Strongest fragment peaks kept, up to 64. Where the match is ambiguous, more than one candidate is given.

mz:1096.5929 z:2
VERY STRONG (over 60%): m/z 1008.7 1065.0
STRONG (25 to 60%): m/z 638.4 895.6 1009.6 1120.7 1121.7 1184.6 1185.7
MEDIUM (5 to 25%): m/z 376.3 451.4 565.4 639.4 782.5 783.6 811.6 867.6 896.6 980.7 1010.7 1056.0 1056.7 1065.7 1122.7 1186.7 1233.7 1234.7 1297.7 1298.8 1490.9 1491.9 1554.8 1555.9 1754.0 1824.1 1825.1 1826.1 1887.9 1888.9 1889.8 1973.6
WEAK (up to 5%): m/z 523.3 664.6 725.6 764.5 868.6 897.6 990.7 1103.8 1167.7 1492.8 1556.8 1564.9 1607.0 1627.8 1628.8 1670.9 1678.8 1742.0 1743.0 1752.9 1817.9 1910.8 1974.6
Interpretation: [iTRAQ8plex]-AFDSGIIPM[Oxidation]EFVNK[iTRAQ8plex] (0.99)
Theoretical neutral mass: 2191.1809 Da | Precursor mass error: -4.4 ppm | Matched intensity: 55% | Protein: ATP-citrate synthase (Acly, P16638) | Residues: 948-961 | Precursor neutral mass: 2191.171 Da
Peak assignments:
- b1, 376.3
- y1, 451.4
- b2, 523.3
- y2, 565.4
- b3, 638.4
- b3 isotope, 639.4
- y3, 664.6
- b5-H2O, 764.5
- b5, 782.5
- b5 isotope, 783.6
- y4, 811.6
- a6, 867.6
- b6, 895.6
- b6 isotope, 896.6
- a7, 980.7
- b7-H2O, 990.7
- b7, 1008.7
- b7 isotope, 1009.6
- y7-NH3, 1167.7
- y7, 1184.6
- y7 isotope, 1185.7
- y8, 1297.7
- y8 isotope, 1298.8
- y11, 1554.8
- y11 isotope, 1555.9
- b12, 1627.8
- b13, 1742.0
- b13 isotope, 1743.0

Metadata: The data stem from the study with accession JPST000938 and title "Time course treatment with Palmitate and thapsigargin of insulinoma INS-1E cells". Origin (species): Rattus rattus. Digestion of the proteins employed trypsin. Acquisition details: instrument LTQ Orbitrap Velos, fragmentation CID. MS2 resolution: low (0.5 m/z tolerance).